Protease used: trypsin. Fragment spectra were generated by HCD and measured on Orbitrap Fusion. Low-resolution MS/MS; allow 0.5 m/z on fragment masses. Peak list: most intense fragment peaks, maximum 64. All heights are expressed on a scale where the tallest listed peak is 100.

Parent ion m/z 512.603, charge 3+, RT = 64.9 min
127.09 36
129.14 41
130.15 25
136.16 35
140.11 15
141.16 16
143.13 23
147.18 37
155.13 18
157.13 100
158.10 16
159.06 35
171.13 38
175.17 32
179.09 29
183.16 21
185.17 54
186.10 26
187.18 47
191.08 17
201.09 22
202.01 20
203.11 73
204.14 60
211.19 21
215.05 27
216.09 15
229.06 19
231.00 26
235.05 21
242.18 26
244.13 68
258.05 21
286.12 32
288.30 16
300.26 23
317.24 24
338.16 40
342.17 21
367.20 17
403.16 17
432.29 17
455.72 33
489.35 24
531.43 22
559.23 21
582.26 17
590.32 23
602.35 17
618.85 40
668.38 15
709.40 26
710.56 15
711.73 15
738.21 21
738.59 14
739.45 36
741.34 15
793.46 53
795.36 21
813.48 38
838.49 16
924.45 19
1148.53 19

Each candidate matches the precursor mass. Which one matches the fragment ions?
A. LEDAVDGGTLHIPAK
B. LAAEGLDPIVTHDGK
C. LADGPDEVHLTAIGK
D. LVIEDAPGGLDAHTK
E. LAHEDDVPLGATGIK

Selected: C, LADGPDEVHLTAIGK. Match counts for b and y ions: 5 for A, 6 for B, 14 for C, 8 for D and 7 for E.

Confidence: almost certain, 99%
Peak annotations:
129.14	y1-18
147.18	y1
157.13	a2
159.06	y3^2+
185.17	b2
300.26	b3 or y3-17
317.24	y3
489.35	y5
590.32	y11^2+
602.35	y6
618.85	y12^2+
739.45	y7
838.49	y8
1148.53	b11